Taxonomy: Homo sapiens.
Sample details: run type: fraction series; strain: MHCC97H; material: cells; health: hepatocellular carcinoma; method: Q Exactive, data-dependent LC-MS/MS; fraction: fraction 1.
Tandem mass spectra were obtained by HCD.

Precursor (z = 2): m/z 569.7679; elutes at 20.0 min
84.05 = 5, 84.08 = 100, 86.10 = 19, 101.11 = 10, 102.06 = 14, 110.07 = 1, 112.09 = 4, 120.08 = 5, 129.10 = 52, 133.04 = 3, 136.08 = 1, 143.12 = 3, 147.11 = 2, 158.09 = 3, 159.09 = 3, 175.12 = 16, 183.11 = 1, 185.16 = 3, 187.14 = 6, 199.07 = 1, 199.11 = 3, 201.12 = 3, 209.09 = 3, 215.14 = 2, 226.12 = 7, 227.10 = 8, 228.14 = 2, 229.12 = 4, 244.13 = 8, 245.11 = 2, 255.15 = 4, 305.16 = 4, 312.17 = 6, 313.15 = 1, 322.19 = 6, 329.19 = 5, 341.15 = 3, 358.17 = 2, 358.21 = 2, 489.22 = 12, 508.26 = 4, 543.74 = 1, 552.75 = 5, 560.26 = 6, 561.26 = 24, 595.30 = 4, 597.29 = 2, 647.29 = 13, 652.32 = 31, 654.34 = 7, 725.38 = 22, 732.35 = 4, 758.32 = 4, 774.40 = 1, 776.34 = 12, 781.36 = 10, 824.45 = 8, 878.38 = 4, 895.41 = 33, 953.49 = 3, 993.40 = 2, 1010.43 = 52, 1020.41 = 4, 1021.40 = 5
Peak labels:
mz,ion
175.12,y(1) +R
322.19,y(2) +F
508.26,y(3) +W
595.30,y(4) +S
652.32,y(5) +G
781.36,y(6) +E
895.41,y(7) +N
1010.43,y(8) +D
244.13,b(2) +KD
158.09,y(1)-NH3
305.16,y(2)-NH3
878.38,y(7)-NH3
993.40,y(8)-NH3
226.12,b(2)-H2O
227.10,b(2)-NH3
341.15,b(3)-NH3
101.11,a(1)
561.26,precursor-NH3²⁺
84.05,imm E-H2O
84.08,imm K-NH3
102.06,imm E
112.09,imm R-NH3
120.08,imm F
159.09,imm W
ID: KDNEGSWFR
Match probability: 99%
Mods: none
Molecular formula: C50H71N15O16
Monoisotopic mass: 1137.5203 Da
Explained intensity: 60%
Bonds covered: 8 of 8
Organism: Homo sapiens
Measured neutral mass: 1137.521 Da
Order not fixed by the main ion series: none